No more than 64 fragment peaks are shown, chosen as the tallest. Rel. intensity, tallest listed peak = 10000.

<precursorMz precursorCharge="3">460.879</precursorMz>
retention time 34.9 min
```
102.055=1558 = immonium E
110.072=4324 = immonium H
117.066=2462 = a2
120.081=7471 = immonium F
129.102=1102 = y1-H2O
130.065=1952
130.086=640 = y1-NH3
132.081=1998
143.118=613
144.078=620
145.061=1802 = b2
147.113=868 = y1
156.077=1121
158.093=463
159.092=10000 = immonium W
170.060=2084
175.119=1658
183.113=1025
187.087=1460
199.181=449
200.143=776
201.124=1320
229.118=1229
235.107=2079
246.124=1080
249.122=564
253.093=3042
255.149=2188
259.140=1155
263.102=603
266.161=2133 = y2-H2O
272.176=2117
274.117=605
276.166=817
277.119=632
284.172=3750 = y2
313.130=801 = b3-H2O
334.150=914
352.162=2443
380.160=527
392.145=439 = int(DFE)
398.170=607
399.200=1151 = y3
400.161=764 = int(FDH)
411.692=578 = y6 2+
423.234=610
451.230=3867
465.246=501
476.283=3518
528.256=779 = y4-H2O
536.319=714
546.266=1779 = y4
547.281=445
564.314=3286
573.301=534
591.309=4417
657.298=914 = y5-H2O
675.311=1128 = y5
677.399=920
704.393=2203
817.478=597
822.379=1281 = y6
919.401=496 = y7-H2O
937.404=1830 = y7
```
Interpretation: GSWLDFEFDHK
How sure: 0.99
Mods: none
Theoretical neutral mass: 1379.6146 Da
Residues whose order the peaks leave open: G1-S2, W3-L4
Further peaks fit a co-eluting peptide: HDVVILLDSITR (3+), giving 175.119 y1 | 253.093 b2 | 276.166 y2 | 352.162 b3 | 451.230 b4 | 476.283 y4 | 564.314 b5 | 591.309 y5 | 677.399 b6 | 704.393 y6 | 817.478 y7

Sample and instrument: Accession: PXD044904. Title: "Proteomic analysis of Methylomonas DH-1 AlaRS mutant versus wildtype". The sample derives from Methylomonas sp. The sample: strain: DH-1; material: cells; medium: nitrate mineral salts medium with 20% methane. enzyme=trypsin. Fragment spectra were generated by HCD and measured on Q Exactive Plus.